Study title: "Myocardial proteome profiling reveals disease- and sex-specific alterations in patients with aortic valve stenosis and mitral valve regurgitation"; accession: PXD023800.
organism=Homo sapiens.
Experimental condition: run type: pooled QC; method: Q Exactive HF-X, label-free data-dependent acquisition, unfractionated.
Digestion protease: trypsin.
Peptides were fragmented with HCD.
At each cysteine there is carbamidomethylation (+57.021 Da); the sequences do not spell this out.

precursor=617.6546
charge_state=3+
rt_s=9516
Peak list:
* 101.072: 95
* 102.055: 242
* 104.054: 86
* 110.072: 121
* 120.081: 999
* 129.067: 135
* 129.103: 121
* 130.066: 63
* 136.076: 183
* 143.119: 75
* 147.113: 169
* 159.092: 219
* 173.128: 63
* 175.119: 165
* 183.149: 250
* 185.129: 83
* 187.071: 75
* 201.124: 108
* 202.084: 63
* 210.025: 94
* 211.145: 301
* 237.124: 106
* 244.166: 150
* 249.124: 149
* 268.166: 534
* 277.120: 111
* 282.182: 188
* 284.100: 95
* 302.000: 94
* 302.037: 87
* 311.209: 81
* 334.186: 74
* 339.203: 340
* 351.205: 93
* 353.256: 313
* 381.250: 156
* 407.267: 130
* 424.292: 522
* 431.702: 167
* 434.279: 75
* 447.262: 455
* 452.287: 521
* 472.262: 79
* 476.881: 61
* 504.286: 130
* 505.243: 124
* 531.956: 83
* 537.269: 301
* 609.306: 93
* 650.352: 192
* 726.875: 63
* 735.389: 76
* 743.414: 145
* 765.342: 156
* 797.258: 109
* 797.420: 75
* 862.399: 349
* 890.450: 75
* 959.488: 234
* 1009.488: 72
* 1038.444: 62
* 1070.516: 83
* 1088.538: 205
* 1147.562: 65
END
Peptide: AGEPVHIPADVTGLPMPK with a sodium ion in place of a proton (+21.982 Da); the site is not settled
How sure: 40%
Observed mass: 1849.942 Da
Fragment matches:
* 147.113 = y1+
* 244.166 = y2+
* 472.262 = y4+
* 743.414 = y7+
* 1147.562 = y11+
* 797.420 = y15++
* 531.956 = y15+++
* 890.450 = y17++
* 129.067 = b2+
* 1009.488 = b10+
* 505.243 = b10++
* 129.103 = y1-H2O+
* 101.072 = a2+
* 102.055 = immonium E
* 104.054 = immonium M
* 110.072 = immonium H